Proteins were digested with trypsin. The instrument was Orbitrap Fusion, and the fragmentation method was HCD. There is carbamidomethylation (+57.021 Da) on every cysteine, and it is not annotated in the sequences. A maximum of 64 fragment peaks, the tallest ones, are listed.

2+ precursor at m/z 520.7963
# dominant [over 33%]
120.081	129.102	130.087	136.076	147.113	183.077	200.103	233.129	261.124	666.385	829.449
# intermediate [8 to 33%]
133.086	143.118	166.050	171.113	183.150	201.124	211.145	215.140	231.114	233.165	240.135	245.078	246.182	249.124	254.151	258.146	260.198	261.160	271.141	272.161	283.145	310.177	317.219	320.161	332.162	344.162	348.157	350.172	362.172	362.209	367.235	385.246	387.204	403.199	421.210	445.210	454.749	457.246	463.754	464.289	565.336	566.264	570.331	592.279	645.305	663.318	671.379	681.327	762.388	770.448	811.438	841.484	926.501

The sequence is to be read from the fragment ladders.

The precursor m/z of 520.7963 at charge 2+ translates to a neutral mass of 1039.578 Da.

With water plus a proton (19.018) as the starting point, the y ladder from the C-terminus reads:
y1 147.113: +128.095 = K
y2 310.177: +163.064 = Y
y3 457.246: +147.069 = F
y4 570.331: +113.085 = L/I
y5 671.379: +101.048 = T
y6 770.448: +99.069 = V
y7 841.484: +71.036 = A
MH+ exceeds the last y ion by 199.10, corresponding to a gap that fits A + Q (order open)

Here is the b series, read from the N-terminus and starting from a proton (1.007):
b2 200.103: +199.096 = a gap that fits A + Q (order open)
b3 271.141: +71.038 = A

These steps get as far as [gap 199.096]AVTLFYK, leaving the gaps open. L is written for L/I.

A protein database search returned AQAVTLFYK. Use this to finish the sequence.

199.096: AQ, 199.096 by calculation
Its calculated mass is 1039.570 Da, and the precursor gives 1039.578.

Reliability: 90%
Ion assignments:
147.113: y1
120.081: imm. F
200.103: b2
129.102: y1-H2O
136.076: imm. Y
130.087: y1-NH3
183.077: b2-NH3
310.177: y2
457.246: y3
841.484: y7
671.379: y5
272.161: int(AVT)
271.141: b3
254.151: int(AVT-H2O)
362.209: int(TLF)
570.331: y4
770.448: y6
385.246: int(AVTL)
Looks chimeric with: IPYTTFAVK [z=2] - b2 211.145, y2 246.182, y3 317.219, y4 464.289, y5 565.336, y6 666.385, y7 829.449, y8 926.501